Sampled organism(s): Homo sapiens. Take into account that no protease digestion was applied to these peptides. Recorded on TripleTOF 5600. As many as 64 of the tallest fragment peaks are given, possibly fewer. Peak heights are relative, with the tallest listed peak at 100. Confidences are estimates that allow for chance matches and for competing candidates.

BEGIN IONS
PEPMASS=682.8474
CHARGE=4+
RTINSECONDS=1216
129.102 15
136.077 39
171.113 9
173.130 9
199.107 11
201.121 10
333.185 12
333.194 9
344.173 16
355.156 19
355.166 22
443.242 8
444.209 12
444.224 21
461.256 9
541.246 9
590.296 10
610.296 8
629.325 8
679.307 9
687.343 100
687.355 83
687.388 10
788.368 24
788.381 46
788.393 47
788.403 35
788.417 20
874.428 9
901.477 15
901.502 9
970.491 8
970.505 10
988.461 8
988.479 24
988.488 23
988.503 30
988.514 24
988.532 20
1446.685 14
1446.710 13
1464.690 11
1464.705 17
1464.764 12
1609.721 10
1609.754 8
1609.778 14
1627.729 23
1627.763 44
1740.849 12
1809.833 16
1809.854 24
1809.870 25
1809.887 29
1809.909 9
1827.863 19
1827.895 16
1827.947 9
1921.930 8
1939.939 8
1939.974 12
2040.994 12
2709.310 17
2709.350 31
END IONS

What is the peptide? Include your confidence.
TPSKQSNNKYAASSYLSLTPEQWK (99%)

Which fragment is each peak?
129.10 [y1-18], 136.08 [immonium Y], 171.11 [a2], 199.11 [b2], 333.19 [y2], 344.17 [y5^2], 443.24 [y3-18], 444.22 [y3-17], 461.26 [y3], 590.30 [y4], 610.30 [b11^2], 629.33 [b6], 687.34 [y5], 788.39 [y6], 901.48 [y7], 970.51 [y8-18], 988.51 [y8], 1446.69 [b14-18], 1464.71 [b14], 1609.75 [b15-18], 1627.76 [b15], 1740.85 [b16], 1809.87 [b17-18], 1827.90 [b17]

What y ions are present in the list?
y2, y3, y4, y5, y6, y7 and y8.